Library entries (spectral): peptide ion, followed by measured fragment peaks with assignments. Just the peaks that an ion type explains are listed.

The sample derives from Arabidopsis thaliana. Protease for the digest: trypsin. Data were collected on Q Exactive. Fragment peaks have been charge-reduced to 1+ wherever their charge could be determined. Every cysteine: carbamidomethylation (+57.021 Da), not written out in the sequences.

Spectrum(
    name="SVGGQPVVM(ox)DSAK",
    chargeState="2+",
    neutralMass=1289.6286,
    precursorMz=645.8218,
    mz_array=np.array([101.0713,115.0505,129.1024,147.1126,159.1129,187.1079,197.1290,243.1084,244.1299,431.7218,503.2455,567.2494,666.3093,798.4355,862.4329,1104.5188]),
    intensity_array=np.array([0.142,0.134,0.112,0.094,1.000,0.249,0.045,0.084,0.071,0.062,0.075,0.056,0.103,0.600,0.945,0.108]),
    label=["Q immonium","int GG","y1-H2O","y1","a2","b2","int PV","int GGQ","b3","y8^2","y5-CH4SO","y5","y6","y8-CH4SO","y8","y11"]
)
Chance of being right: 0.99